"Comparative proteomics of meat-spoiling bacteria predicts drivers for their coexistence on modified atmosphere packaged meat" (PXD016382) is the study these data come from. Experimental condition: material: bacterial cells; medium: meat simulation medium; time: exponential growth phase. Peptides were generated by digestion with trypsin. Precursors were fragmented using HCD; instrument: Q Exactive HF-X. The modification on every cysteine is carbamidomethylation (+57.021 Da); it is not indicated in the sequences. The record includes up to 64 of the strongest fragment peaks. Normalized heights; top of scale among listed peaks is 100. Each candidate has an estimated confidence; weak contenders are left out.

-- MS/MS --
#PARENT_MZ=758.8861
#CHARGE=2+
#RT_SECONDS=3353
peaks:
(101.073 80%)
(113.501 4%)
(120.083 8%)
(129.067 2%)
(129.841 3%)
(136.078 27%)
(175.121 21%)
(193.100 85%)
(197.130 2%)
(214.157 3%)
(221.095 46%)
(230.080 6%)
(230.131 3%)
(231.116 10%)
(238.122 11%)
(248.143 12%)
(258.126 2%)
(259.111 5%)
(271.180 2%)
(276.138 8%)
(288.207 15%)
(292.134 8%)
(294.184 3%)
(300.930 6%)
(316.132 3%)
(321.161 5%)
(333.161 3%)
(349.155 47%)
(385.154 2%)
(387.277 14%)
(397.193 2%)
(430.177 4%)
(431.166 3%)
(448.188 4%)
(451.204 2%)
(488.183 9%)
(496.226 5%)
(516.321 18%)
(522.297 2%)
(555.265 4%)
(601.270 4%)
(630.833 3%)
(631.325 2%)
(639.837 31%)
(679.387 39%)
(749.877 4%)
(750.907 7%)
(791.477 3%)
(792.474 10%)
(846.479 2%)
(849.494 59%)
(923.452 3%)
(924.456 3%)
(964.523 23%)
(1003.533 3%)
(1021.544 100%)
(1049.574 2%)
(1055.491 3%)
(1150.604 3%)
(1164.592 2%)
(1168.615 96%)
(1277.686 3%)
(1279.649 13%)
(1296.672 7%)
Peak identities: 175.12 y1 +R; 288.21 y2 +I; 387.28 y3 +V; 516.32 y4 +E; 679.39 y5 +Y; 792.47 y6 +L; 849.49 y7 +G; 964.52 y8 +D; 1021.54 y9 +G; 1168.62 y10 +F; 1296.67 y11 +Q; 221.10 b2 +GY; 349.16 b3 +Q; 496.23 b4 +F; 271.18 y2-NH3; 1003.53 y9-H2O; 1150.60 y10-H2O; 1279.65 y11-NH3; 639.84 y11-H2O++; 193.10 a2; 321.16 a3; 749.88 precursor-H2O++; 230.08 internal GDG; 248.14 internal QF-CO; 276.14 internal QF; 292.13 internal YQ; 333.16 internal QFG; 448.19 internal QFGD; 101.07 immonium Q; 120.08 immonium F; 136.08 immonium Y
Putative IDs: {"GYQFGDGLYEVIR": "98%"}
Calculated mass: 1515.7358 Da
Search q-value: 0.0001
Order not shown by the fragments: G1-Y2